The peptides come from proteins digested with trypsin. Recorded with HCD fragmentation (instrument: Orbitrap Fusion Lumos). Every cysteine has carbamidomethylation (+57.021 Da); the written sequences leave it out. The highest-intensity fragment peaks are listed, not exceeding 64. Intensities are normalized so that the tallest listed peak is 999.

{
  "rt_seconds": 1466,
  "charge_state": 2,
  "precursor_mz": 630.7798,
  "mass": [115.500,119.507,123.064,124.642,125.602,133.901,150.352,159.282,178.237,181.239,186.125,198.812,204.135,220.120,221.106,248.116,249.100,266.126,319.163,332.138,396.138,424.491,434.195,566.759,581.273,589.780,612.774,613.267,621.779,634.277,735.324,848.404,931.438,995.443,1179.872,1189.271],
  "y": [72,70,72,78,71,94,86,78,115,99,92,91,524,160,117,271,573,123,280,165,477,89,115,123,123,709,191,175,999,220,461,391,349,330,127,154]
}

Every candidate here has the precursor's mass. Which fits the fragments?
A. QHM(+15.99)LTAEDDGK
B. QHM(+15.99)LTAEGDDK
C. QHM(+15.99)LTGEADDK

Candidate A. Totals of matched b and y ions: 9 for A, 7 for B and 6 for C.

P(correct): 0.99
Marked peaks:
204.135,y2
319.163,y3
434.195,y4
634.277,y6
735.324,y7
848.404,y8
995.443,y9
566.759,y10 2+
266.126,b2
186.125,y2-H2O
931.438,y9-CH4SO
248.116,b2-H2O
249.100,b2-NH3
396.138,b3-NH3
621.779,precursor-H2O 2+